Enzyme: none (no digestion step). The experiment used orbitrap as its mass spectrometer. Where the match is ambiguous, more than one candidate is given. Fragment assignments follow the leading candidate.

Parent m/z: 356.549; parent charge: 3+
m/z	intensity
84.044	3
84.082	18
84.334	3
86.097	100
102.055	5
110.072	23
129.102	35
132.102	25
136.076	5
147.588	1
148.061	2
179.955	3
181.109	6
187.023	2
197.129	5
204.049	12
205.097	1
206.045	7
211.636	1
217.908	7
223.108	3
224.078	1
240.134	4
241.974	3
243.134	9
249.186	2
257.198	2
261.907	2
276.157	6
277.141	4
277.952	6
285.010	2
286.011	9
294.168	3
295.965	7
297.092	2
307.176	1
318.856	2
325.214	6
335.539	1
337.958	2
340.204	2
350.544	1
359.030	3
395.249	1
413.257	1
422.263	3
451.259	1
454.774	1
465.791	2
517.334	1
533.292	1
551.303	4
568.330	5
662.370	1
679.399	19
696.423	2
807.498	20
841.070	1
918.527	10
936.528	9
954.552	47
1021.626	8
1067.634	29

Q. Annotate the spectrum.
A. 132.102 is y1 +L | 517.334 is y4 +KKE | 465.791 is y7++ +RKE | 294.168 is b2 +HR | 147.588 is b2++ | 422.263 is b3 +K | 211.636 is b3++ | 551.303 is b4 +E | 276.157 is b4++ | 679.399 is b5 +K | 340.204 is b5++ | 807.498 is b6 +K | 936.528 is b7 +E | 243.134 is y2-H2O | 277.141 is b2-NH3 | 533.292 is b4-H2O | 662.370 is b5-NH3 | 395.249 is b6-H2O++ | 918.527 is b7-H2O | 350.544 is precursor-H2O+++ | 1067.634 is precursor | 257.198 is int KK | 84.044 is imm. E-H2O | 84.082 is imm. K-NH3 | 86.097 is imm. L/I | 102.055 is imm. E | 110.072 is imm. H

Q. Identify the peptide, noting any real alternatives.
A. HRKEKKEL - 99%

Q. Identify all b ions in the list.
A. b2, b3, b4, b5, b6 and b7.